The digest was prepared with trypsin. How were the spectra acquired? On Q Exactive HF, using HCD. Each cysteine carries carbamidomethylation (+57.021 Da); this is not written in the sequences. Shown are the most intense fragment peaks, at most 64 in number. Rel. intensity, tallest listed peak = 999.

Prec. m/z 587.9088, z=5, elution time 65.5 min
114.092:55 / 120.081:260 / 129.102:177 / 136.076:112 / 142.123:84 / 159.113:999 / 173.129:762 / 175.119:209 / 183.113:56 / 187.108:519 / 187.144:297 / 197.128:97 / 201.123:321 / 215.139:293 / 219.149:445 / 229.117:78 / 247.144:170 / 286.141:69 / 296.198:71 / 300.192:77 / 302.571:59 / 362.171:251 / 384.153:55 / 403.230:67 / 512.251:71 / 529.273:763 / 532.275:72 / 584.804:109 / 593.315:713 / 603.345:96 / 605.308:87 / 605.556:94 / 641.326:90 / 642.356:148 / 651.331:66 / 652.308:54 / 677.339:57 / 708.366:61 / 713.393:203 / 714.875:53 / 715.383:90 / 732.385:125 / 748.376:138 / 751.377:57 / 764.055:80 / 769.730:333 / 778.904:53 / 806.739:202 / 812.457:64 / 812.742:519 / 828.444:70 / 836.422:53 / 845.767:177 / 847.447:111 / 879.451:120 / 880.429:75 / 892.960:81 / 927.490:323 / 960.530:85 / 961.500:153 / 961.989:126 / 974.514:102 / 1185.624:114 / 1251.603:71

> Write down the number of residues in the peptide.
Number of residues: 27.

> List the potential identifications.
SVITVEGNTLHEVQKDPNGGKETVIDR - confident

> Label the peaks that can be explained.
y1+ = 175.119; y3+ = 403.230; y5+ = 603.345; y6+ = 732.385; y11+ = 1185.624; y11++ = 593.315; y13++ = 714.875; y14++ = 778.904; y15++ = 828.444; y16++ = 892.960; y17++ = 961.500; y17+++ = 641.326; y21+++ = 769.730; y22+++ = 812.742; y23+++ = 845.767; y24+++ = 879.451; b2+ = 187.108; b3+ = 300.192; y11-NH3++ = 584.804; a2+ = 159.113; internal TV-CO = 173.129; internal TV-H2O = 183.113; internal IT-CO = 187.144; internal IT-H2O = 197.128; internal TV = 201.123; internal IT = 215.139; internal VE = 229.117; internal VEG = 286.141; internal DPNG = 384.153; y13++ isotope = 715.383
Looks chimeric with: FVDVAIPGNNK, 2+, precursor 587.32. Ions: b2+ = 247.144; b3+ = 362.171; y5+ = 529.273; b5+ = 532.275; y6+ = 642.356; y7+ = 713.393; y8+ = 812.457; y9+ = 927.490